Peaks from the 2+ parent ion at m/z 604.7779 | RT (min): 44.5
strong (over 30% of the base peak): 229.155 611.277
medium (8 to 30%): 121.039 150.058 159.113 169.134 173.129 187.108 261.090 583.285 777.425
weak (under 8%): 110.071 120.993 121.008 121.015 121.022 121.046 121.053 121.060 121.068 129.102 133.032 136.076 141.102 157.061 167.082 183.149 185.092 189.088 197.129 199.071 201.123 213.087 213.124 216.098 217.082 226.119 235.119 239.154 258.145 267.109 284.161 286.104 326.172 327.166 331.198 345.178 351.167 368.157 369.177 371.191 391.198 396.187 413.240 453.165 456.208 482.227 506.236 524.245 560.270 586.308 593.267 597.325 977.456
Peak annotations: 150.058 [y1]; 159.113 [a2]; 187.108 [b2]; 258.145 [b3]; 261.090 [y2-H2O]; 327.166 [b4-H2O]; 345.178 [b4]; 453.165 [y4]; 560.270 [b6]
Ranked matches:
1. SVASSQPVSSEM, probability 99%
Modifications: none
Elemental formula: C48H81N13O21S
Monoisotopic mass: 1207.5391 Da
Precursor mass error: +1.8 ppm
Backbone bonds with an ion: 6 of 11
Protein's organism: Homo sapiens
Residues whose order the peaks leave open: S1-V2, S5-Q6, P7-V8, S9-E11

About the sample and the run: The sample comes from Homo sapiens. Sample details: material: primary tumor tissue (colon); clinical group: colorectal adenocarcinoma; extract: HLA class I peptides (W6/32 immunoprecipitation). These peptides were analyzed without prior protease digestion. Instrument for these spectra: Orbitrap Ascend.